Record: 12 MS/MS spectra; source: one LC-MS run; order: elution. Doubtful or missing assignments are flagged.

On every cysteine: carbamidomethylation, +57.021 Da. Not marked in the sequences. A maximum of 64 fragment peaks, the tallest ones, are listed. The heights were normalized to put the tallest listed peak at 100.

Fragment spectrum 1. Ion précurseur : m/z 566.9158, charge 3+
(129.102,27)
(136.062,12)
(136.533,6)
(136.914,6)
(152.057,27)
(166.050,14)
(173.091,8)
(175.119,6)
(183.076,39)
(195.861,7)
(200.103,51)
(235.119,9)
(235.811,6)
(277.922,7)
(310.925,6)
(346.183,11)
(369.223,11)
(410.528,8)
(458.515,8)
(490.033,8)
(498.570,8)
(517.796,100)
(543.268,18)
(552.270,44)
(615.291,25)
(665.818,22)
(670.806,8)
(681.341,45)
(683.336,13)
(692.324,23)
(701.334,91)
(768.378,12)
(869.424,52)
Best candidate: unknown

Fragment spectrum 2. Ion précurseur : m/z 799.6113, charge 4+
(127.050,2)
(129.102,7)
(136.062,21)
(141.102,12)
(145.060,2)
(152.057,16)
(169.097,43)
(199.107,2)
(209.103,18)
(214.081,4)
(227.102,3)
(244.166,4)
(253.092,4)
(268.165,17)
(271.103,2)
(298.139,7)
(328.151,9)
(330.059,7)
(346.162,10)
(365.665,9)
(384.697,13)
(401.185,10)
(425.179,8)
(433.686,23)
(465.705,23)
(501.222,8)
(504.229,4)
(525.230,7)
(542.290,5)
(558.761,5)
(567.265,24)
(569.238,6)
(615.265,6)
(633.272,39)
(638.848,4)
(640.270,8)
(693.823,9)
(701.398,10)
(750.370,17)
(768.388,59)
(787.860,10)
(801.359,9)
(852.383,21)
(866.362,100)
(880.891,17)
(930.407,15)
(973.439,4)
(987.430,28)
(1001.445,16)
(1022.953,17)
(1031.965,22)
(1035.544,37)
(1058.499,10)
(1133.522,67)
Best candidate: none found

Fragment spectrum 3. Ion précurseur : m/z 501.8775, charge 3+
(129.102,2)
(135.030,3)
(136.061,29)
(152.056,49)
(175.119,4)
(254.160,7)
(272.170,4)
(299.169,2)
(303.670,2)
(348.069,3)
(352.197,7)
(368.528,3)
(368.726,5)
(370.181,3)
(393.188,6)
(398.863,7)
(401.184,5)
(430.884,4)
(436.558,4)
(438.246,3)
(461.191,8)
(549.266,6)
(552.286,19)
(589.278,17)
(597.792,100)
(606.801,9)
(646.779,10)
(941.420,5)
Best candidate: not identified

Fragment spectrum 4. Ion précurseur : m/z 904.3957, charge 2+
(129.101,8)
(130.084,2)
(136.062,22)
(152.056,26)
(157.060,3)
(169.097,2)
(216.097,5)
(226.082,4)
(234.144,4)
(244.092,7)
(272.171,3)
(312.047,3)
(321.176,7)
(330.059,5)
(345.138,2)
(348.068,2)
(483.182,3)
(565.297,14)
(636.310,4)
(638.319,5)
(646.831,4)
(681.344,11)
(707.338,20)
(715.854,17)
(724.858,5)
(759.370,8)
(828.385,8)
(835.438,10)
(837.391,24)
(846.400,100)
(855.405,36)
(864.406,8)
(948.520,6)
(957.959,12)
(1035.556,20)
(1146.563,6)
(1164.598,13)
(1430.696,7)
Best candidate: SSSSS[+79.9663]QESLNRPFSSK
P(correct): 90%
Share of listed intensity explained: 36% | Bond coverage: 8 of 15
Labelled peaks:
mz,ion
855.405,p-H3PO4++
1035.556,y9
565.297,y5
1164.598,y10
681.344,y12-H3PO4++
835.438,y7
129.101,y1-H2O
321.176,y3
244.092,b3-H2O
948.520,y8
724.858,y13-H3PO4++
638.319,y11-NH3++
646.831,y11++
234.144,y2
157.060,b2-H2O
345.138,internal-QES
130.084,y1-NH3

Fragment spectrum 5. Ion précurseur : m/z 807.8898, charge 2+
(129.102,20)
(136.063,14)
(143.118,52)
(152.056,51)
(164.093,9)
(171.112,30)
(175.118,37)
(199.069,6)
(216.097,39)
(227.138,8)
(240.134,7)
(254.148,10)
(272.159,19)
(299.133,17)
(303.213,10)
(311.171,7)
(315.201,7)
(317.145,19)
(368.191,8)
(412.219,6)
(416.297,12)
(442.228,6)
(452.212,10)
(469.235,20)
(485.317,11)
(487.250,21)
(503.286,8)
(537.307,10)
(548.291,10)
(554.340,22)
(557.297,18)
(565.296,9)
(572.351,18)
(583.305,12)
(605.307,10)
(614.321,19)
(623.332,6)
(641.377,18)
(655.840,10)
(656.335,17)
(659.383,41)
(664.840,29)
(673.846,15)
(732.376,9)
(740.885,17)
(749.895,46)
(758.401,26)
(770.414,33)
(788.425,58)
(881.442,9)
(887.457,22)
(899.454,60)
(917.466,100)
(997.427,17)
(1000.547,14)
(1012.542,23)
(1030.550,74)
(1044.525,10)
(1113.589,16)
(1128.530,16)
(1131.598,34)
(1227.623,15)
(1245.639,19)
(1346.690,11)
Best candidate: GITNTLEESSS[+79.9663]LKR
P(correct): 70%
Alternatives: GITNTLEESS[+79.9663]SLKR (25%)
Same sequence; the site is what is uncertain.
Labelled peaks (best match):
mz,ion
917.466,y8-H3PO4
1030.550,y9-H3PO4
788.425,y7-H3PO4
143.118,a2
659.383,y6-H3PO4
216.097,internal-TN
175.118,y1
1131.598,y10-H3PO4
171.112,b2
487.250,b5
469.235,b5-H2O
1245.639,y11-H3PO4
272.159,b3
317.145,internal-TNT
572.351,y5-H3PO4
299.133,internal-TNT-H2O
997.427,y8-H2O
1128.530,y9
673.846,y12-H3PO4++
416.297,y3
485.317,y4-H3PO4
1346.690,y12-H3PO4
303.213,y2
254.148,b3-H2O
368.191,b4-H2O
623.332,y11-H3PO4++

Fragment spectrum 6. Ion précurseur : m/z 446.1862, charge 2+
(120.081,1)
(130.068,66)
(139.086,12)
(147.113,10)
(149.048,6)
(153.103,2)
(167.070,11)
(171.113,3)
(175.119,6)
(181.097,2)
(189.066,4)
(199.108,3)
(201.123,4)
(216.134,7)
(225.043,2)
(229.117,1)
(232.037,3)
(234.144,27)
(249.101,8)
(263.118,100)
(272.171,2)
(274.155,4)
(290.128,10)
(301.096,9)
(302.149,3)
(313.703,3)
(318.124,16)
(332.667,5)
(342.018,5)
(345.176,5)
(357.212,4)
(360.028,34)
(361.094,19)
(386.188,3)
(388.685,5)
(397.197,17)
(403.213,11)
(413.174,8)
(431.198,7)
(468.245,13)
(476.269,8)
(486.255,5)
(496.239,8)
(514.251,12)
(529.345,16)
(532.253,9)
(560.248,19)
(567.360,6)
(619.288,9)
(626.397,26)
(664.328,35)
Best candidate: none found

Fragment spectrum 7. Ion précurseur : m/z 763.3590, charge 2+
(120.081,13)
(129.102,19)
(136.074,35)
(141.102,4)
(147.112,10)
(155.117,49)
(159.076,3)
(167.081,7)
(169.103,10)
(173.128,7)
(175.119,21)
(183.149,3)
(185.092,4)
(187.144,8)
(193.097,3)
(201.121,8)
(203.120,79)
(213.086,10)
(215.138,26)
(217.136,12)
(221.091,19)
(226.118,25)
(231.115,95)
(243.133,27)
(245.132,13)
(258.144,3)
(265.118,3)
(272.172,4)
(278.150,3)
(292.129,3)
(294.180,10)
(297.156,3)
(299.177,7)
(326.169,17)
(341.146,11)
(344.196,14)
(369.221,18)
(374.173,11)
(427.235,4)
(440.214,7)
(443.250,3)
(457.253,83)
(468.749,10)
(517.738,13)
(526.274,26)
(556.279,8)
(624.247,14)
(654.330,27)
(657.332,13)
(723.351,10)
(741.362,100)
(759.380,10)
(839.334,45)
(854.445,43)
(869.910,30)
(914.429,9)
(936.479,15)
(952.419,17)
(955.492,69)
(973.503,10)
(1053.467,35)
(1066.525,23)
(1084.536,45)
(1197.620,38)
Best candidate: unidentified

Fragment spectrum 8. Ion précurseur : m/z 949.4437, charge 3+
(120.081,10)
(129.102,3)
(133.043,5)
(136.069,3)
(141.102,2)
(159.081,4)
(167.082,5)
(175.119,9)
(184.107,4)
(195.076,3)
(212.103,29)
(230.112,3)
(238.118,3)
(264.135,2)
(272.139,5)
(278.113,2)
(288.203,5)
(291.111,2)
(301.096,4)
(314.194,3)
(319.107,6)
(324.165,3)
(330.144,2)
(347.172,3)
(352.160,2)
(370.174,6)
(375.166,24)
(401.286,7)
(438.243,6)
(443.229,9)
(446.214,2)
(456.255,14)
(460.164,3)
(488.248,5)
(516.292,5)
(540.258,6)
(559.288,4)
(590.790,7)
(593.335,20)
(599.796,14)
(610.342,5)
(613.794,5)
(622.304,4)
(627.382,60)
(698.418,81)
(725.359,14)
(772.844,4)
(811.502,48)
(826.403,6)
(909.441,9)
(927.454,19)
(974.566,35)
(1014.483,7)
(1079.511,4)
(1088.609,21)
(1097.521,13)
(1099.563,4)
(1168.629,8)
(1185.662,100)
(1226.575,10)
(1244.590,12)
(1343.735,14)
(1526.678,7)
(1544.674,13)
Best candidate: no confident match

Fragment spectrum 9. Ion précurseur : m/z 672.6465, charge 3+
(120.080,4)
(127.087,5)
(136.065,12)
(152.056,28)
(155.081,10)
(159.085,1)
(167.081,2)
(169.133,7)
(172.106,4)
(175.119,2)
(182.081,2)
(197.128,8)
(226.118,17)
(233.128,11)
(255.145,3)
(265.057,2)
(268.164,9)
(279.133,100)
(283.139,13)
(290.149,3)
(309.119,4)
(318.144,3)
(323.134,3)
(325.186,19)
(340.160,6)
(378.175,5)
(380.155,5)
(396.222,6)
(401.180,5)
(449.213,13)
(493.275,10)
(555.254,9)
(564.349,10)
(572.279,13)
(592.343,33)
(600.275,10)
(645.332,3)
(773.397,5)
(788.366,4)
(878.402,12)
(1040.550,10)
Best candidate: not identified

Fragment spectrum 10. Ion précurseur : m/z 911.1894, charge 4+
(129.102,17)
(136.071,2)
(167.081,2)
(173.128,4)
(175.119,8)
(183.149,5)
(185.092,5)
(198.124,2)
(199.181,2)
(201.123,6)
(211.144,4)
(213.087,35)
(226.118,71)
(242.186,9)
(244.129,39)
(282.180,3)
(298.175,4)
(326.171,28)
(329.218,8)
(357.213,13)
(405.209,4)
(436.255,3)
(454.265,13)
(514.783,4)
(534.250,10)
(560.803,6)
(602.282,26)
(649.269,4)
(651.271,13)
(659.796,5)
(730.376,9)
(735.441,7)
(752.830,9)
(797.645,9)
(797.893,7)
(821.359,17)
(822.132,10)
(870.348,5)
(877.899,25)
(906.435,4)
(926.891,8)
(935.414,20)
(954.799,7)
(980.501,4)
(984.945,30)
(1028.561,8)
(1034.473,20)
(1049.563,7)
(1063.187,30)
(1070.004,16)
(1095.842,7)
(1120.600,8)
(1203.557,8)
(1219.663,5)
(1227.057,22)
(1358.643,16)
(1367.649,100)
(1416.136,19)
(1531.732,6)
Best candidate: unassigned

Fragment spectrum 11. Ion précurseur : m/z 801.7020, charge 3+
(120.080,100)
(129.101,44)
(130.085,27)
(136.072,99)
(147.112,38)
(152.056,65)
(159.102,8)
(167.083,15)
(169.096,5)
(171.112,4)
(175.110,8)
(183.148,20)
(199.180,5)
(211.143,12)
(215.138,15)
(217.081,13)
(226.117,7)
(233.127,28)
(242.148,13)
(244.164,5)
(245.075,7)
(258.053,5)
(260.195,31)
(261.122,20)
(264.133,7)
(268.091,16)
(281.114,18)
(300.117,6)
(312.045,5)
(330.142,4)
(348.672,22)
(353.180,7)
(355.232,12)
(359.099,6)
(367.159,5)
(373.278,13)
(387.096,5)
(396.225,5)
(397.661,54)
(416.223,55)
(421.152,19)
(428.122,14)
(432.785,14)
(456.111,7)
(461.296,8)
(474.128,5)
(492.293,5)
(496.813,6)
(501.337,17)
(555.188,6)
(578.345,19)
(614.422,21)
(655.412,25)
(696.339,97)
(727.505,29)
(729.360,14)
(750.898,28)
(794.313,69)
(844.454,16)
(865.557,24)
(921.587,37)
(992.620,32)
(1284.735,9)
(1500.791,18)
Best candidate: YPS[+79.9663]CESVTDEYAGHLIQILK
P(correct): 75%
Alternatives: YPSCES[+79.9663]VTDEYAGHLIQILK (20%)
Same sequence; the site is what is uncertain.
Labelled peaks (best match):
mz,ion
129.101,y1-H2O
147.112,y1
921.587,y8
992.620,y9
260.195,y2
727.505,y6
233.127,a2
750.898,y13++
130.085,y1-NH3
614.422,y5
261.122,b2
578.345,y10++
1500.791,y13
501.337,y4
432.785,y7++
428.122,b3
373.278,y3
355.232,internal-LIQ
1284.735,y11
461.296,y8++
496.813,y9++
492.293,internal-HLIQ
330.142,b3-H3PO4

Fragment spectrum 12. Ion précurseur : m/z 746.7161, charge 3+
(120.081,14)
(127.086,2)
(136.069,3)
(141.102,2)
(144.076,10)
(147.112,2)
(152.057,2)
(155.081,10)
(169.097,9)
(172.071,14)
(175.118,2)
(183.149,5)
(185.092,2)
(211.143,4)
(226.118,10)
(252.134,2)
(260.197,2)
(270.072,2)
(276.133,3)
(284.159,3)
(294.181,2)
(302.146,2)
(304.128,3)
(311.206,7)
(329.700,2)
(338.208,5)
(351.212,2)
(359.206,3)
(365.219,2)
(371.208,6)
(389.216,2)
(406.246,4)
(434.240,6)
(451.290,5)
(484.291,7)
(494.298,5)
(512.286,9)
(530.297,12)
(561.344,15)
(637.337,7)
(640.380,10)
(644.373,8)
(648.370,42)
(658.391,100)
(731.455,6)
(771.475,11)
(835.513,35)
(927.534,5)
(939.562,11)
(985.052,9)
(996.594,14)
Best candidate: unknown

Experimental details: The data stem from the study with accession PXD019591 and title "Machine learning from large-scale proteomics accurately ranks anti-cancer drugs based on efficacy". This one is from Homo sapiens. Digest: trypsin. Measurements were performed with Q Exactive Plus as the instrument.